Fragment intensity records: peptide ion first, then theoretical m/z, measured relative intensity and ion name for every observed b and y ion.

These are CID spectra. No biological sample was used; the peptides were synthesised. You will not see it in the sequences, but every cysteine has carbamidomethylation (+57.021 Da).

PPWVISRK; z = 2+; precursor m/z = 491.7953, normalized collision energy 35
147.113 7 (y1),
195.113 25 (b2),
252.169 1 (y4^2+),
301.703 5 (y5^2+),
303.214 16 (y2),
381.192 66 (b3),
390.246 73 (y3),
394.742 179 (y6^2+),
418.742 190 (b7^2+),
443.269 999 (y7^2+),
480.261 84 (b4),
503.330 181 (y4),
593.345 32 (b5),
602.398 222 (y5),
680.377 13 (b6),
788.478 156 (y6),
836.478 26 (b7),
885.531 132 (y7)

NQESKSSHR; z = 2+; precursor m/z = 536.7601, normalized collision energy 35
175.119 259 (y1),
243.109 434 (b2),
294.143 69 (b5^2+),
307.672 60 (y5^2+),
312.178 130 (y2),
351.188 74 (y6^2+),
372.151 349 (b3),
381.175 49 (b7^2+),
399.210 220 (y3),
415.709 148 (y7^2+),
459.183 249 (b4),
479.739 643 (y8^2+),
486.242 947 (y4),
587.278 138 (b5),
614.337 465 (y5),
674.310 331 (b6),
701.369 999 (y6),
761.342 51 (b7),
830.411 894 (y7),
898.401 522 (b8),
958.470 62 (y8)

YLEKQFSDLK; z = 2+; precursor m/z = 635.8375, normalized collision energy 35
260.197 521 (y2),
277.155 137 (b2),
331.679 2 (b5^2+),
369.195 4 (y6^2+),
375.224 40 (y3),
405.213 2 (b6^2+),
406.197 83 (b3),
433.243 20 (y7^2+),
462.256 90 (y4),
497.764 154 (y8^2+),
506.243 21 (b8^2+),
534.292 38 (b4),
554.306 170 (y9^2+),
562.785 3 (b9^2+),
609.324 177 (y5),
662.351 93 (b5),
737.383 245 (y6),
809.419 70 (b6),
865.478 280 (y7),
896.451 38 (b7),
994.520 516 (y8),
1011.478 999 (b8),
1107.604 28 (y9),
1124.562 178 (b9)

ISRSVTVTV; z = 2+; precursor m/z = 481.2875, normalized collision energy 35
201.123 115 (b2),
219.134 544 (y2),
222.632 1 (b4^2+),
272.166 34 (b5^2+),
318.202 51 (y3),
322.690 2 (b6^2+),
357.224 76 (b3),
372.224 41 (b7^2+),
381.229 3 (y7^2+),
419.250 47 (y4),
422.748 534 (b8^2+),
424.745 10 (y8^2+),
444.257 10 (b4),
518.318 4 (y5),
543.325 121 (b5),
605.350 10 (y6),
644.373 148 (b6),
743.441 999 (b7),
761.452 38 (y7),
844.489 340 (b8),
848.484 12 (y8)

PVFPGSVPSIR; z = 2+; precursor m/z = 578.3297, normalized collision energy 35
175.119 3 (y1),
197.128 174 (b2),
286.182 1 (y5^2+),
288.203 1 (y2),
329.698 1 (y6^2+),
344.197 281 (b3),
358.208 1 (y7^2+),
375.235 4 (y3),
406.735 78 (y8^2+),
441.250 17 (b4),
472.288 88 (y4),
480.269 709 (y9^2+),
498.271 15 (b5),
571.356 27 (y5),
585.303 7 (b6),
658.388 24 (y6),
684.372 36 (b7),
715.410 56 (y7),
781.424 15 (b8),
812.462 999 (y8),
868.456 1 (b9),
959.531 257 (y9),
981.540 5 (b10),
1058.599 11 (y10)

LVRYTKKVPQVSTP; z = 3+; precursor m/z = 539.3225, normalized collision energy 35
185.134 1 (b3^2+),
213.160 1 (b2),
217.118 17 (y2),
266.666 1 (b4^2+),
304.150 2 (y3),
317.190 1 (b5^2+),
369.261 4 (b3),
381.237 4 (b6^2+),
403.219 1 (y4),
428.250 1 (y8^2+),
445.285 14 (b7^2+),
531.277 2 (y5),
532.324 1 (b4),
607.374 18 (b10^2+),
624.353 1 (y11^2+),
628.330 12 (y6),
633.372 5 (b5),
656.909 111 (b11^2+),
700.425 134 (b12^2+),
702.404 8 (y12^2+),
727.398 3 (y7),
750.948 999 (b13^2+),
751.938 151 (y13^2+),
761.467 9 (b6),
855.493 1 (y8),
889.562 1 (b7),
988.630 1 (b8),
1213.742 1 (b10)

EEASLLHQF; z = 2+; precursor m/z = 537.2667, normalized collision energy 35
166.086 420 (y1),
259.092 115 (b2),
272.648 6 (y4^2+),
294.145 335 (y2),
329.190 67 (y5^2+),
330.130 77 (b3),
390.698 142 (b7^2+),
408.224 189 (y7^2+),
417.162 49 (b4),
431.204 925 (y3),
454.727 889 (b8^2+),
472.745 26 (y8^2+),
530.246 66 (b5),
544.288 795 (y4),
643.330 58 (b6),
657.372 713 (y5),
744.404 274 (y6),
780.389 246 (b7),
815.441 226 (y7),
908.447 999 (b8),
944.484 7 (y8)

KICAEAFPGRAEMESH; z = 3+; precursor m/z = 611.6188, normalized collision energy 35
237.131 1 (b4^2+),
242.186 20 (b2),
243.109 112 (y2),
252.100 2 (y4^2+),
337.171 4 (b6^2+),
352.139 3 (y6^2+),
372.151 13 (y3),
402.217 10 (b3),
430.190 4 (y7^2+),
458.701 7 (y8^2+),
459.231 7 (b8^2+),
473.254 12 (b4),
503.192 40 (y4),
507.227 119 (y9^2+),
565.792 34 (b10^2+),
580.761 53 (y10^2+),
601.311 19 (b11^2+),
602.297 137 (b5),
616.280 31 (y11^2+),
632.234 11 (y5),
665.832 65 (b12^2+),
673.334 48 (b6),
680.801 92 (y12^2+),
703.272 27 (y6),
716.320 195 (y13^2+),
731.352 50 (b13^2+),
795.874 999 (b14^2+),
796.335 999 (y14^2+),
820.402 65 (b7),
839.390 443 (b15^2+),
852.877 523 (y15^2+),
859.373 14 (y7),
916.394 13 (y8),
917.455 10 (b8),
974.476 3 (b9),
1013.447 137 (y9),
1130.578 1 (b10),
1160.515 25 (y10),
1201.615 2 (b11),
1231.552 16 (y11),
1330.657 2 (b12),
1360.595 4 (y12),
1431.632 3 (y13)

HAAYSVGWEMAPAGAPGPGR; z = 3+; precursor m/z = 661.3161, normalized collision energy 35
209.103 4 (b2),
242.137 30 (y5^2+),
306.167 1 (y7^2+),
315.156 4 (b6^2+),
329.193 17 (y3),
386.215 14 (y4),
390.212 344 (y9^2+),
425.730 67 (y10^2+),
436.706 26 (b8^2+),
443.204 30 (b4),
483.267 377 (y5),
491.250 32 (y11^2+),
501.227 73 (b9^2+),
530.236 28 (b5),
554.305 63 (y6),
555.772 15 (y12^2+),
566.748 185 (b10^2+),
602.266 999 (b11^2+),
611.326 149 (y7),
629.304 52 (b6),
650.793 18 (b12^2+),
677.322 20 (y14^2+),
682.363 32 (y8),
686.311 121 (b13^2+),
686.326 121 (b7),
714.822 50 (b14^2+),
750.340 729 (b15^2+),
770.372 3 (y16^2+),
779.416 776 (y9),
827.378 27 (b17^2+),
850.453 59 (y10),
872.405 28 (b8),
887.422 1 (y18^2+),
904.415 8 (b19^2+),
981.493 29 (y11),
1001.448 48 (b9),
1110.536 10 (y12),
1132.488 29 (b10),
1203.525 176 (b11),
1499.674 16 (b15)

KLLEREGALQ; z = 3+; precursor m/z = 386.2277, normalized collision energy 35
147.076 207 (y1),
178.139 1 (b3^2+),
242.186 15 (b2),
260.160 83 (y2),
320.711 33 (b5^2+),
331.198 54 (y3),
355.270 12 (b3),
385.232 1 (b6^2+),
388.219 1 (y4),
401.706 11 (y7^2+),
413.743 11 (b7^2+),
449.261 220 (b8^2+),
458.248 39 (y8^2+),
484.313 6 (b4),
505.803 999 (b9^2+),
514.790 126 (y9^2+),
517.262 4 (y5),
640.414 6 (b5),
673.363 1 (y6),
769.457 2 (b6),
802.405 1 (y7),
897.515 1 (b8)

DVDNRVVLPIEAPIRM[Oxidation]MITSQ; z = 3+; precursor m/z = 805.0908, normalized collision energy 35
234.108 15 (y2),
330.130 3 (b3),
335.156 47 (y3),
350.175 4 (b6^2+),
444.173 13 (b4),
448.240 17 (y4),
456.251 6 (b8^2+),
498.254 9 (y8^2+),
504.777 26 (b9^2+),
546.781 49 (y9^2+),
561.319 16 (b10^2+),
579.281 9 (y5),
582.299 32 (y10^2+),
600.274 14 (b5),
625.841 48 (b11^2+),
646.820 39 (y11^2+),
661.359 156 (b12^2+),
699.342 42 (b6),
703.363 34 (y12^2+),
709.886 41 (b13^2+),
726.316 34 (y6),
751.889 123 (y13^2+),
766.428 68 (b14^2+),
798.410 16 (b7),
808.431 4 (y14^2+),
844.478 27 (b15^2+),
857.965 31 (y15^2+),
882.417 47 (y7),
907.499 24 (y16^2+),
911.495 110 (b8),
917.996 37 (b16^2+),
983.516 126 (b17^2+),
985.550 35 (y17^2+),
995.501 39 (y8),
1008.547 39 (b9),
1040.058 700 (b18^2+),
1042.571 25 (y18^2+),
1090.582 501 (b19^2+),
1092.554 135 (y9),
1121.631 16 (b10),
1134.098 999 (b20^2+),
1149.619 12 (y20^2+),
1163.591 33 (y10),
1250.674 17 (b11),
1292.634 7 (y11),
1321.711 23 (b12),
1405.718 3 (y12),
1502.771 1 (y13)

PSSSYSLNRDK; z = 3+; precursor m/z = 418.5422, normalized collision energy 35
147.113 33 (y1),
185.092 69 (b2),
262.140 16 (y2),
266.646 11 (y4^2+),
272.124 10 (b3),
323.188 47 (y5^2+),
359.156 26 (b4),
366.704 62 (y6^2+),
448.235 61 (y7^2+),
491.751 124 (y8^2+),
496.743 16 (b9^2+),
522.219 29 (b5),
532.284 138 (y4),
535.267 528 (y9^2+),
554.257 295 (b10^2+),
578.783 999 (y10^2+),
609.251 38 (b6),
645.368 53 (y5),
722.336 3 (b7),
732.400 44 (y6),
836.378 5 (b8),
895.463 13 (y7),
982.495 2 (y8),
992.480 1 (b9)

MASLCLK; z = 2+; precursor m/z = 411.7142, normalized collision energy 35
147.113 13 (y1),
203.085 309 (b2),
260.197 11 (y2),
267.159 1 (y4^2+),
290.117 29 (b3),
310.675 11 (y5^2+),
346.194 4 (y6^2+),
403.201 999 (b4),
420.228 50 (y3),
533.312 74 (y4),
563.232 4 (b5),
620.344 997 (y5),
676.316 13 (b6),
691.381 403 (y6)

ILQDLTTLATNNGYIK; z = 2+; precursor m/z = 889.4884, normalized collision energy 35
260.197 16 (y2),
355.234 13 (b3),
423.260 27 (y3),
470.261 25 (b4),
480.282 33 (y4),
497.272 8 (y9^2+),
547.796 11 (y10^2+),
583.345 113 (b5),
594.325 61 (y5),
654.862 28 (y12^2+),
684.393 40 (b6),
708.367 165 (y6),
776.404 115 (y14^2+),
785.440 72 (b7),
809.415 358 (y7),
832.946 47 (y15^2+),
880.452 999 (y8),
898.524 48 (b8),
969.562 145 (b9),
993.536 158 (y9),
1070.609 73 (b10),
1094.584 122 (y10),
1195.632 134 (y11),
1308.716 15 (y12),
1355.717 34 (b13),
1423.743 21 (y13),
1518.780 23 (b14),
1551.801 14 (y14),
1631.864 59 (b15)